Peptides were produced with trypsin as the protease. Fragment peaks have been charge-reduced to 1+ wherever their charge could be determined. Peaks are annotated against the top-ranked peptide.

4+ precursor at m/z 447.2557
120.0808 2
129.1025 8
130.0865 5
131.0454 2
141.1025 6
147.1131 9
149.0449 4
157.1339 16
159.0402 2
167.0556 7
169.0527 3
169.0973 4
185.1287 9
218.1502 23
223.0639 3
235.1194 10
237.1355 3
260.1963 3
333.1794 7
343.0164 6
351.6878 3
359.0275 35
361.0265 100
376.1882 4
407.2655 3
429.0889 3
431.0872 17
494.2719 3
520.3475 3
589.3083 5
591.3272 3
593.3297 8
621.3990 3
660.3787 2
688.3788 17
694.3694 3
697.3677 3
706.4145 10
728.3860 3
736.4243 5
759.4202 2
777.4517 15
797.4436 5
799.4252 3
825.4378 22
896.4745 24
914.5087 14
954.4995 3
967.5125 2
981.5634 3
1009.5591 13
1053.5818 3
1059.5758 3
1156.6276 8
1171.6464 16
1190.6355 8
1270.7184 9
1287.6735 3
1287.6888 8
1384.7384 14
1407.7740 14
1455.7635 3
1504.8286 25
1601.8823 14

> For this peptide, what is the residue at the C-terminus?
Lysine, K.

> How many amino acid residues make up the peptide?
Its length is 17 residues.

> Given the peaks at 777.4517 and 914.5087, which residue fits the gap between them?
The peaks are 137.0570 apart, matching histidine (H) with residue mass 137.0589.

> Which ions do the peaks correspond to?
| m/z | ion |
|---|---|
| 1504.83 | y14 |
| 218.15 | y2 |
| 1171.65 | y11 |
| 157.13 | a2 |
| 777.45 | y7 |
| 1407.77 | y13 |
| 1601.88 | y15 |
| 914.51 | y8 |
| 1009.56 | b10 |
| 706.41 | y6 |
| 185.13 | b2 |
| 1270.72 | y12 |
| 147.11 | y1 |
| 593.33 | y5 |
| 129.10 | y1-H2O |
| 333.18 | y3 |
| 130.09 | y1-NH3 |
| 589.31 | int PPHVSA |
| 376.19 | int FLD |
| 591.33 | int PHVSAV |
| 981.56 | a10 |
| 120.08 | F immonium |

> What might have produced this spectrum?
IAPPHVSAVHALFLDAK
Confidence: 99%
Not ruled out: nothing close

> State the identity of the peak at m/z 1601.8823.
At m/z 1601.8823: y15, corresponding to the last 15 residues (PPHVSAVHALFLDAK), charge 1+.

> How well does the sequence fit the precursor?
theoretical_mz=447.2557; error=0.0 ppm.

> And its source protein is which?
RuvB-like helicase (LOC113495045, A0A7E5VM91, Trichoplusia ni), residues 425 to 441.